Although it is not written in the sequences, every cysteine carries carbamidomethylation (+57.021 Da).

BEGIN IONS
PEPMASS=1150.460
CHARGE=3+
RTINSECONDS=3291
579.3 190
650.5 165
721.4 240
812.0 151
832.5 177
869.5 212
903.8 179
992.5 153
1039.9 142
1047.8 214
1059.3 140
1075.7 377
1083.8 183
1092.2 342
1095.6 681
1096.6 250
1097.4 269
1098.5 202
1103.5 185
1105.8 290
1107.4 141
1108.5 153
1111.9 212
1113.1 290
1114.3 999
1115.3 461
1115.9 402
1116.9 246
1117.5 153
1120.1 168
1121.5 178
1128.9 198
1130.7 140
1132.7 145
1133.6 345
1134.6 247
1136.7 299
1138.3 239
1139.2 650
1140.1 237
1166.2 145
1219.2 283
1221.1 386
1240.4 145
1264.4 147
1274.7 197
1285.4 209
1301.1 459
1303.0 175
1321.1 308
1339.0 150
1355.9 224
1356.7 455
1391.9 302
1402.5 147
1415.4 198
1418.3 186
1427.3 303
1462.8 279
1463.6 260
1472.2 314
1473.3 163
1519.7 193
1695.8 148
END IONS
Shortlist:
- EPPLADNLYDEDDDDEGEEEEEAAAAAIGYR, carrying a calcium ion in place of two protons (+37.947 Da) at an undetermined site: 0.40
- another sequence or form: 0.60
Marked peaks: b26-H2O^2+ at 1427.3, y22^2+ at 1219.2, y20^2+ at 1097.4, y7 at 721.4, b15-H2O^2+ at 869.5, y5 at 579.3, y11-H2O at 1103.5, y11 at 1121.5, b8-H2O at 832.5, y6 at 650.5, y10 at 992.5, y19^2+ at 1039.9

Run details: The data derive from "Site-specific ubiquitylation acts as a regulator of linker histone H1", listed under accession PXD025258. Experimental condition: method: intact protein mass, micrOTOF II ESI-TOF. The digesting enzyme was trypsin. Spectra were acquired by CID fragmentation. Expect fragment mass errors of up to 0.5 m/z.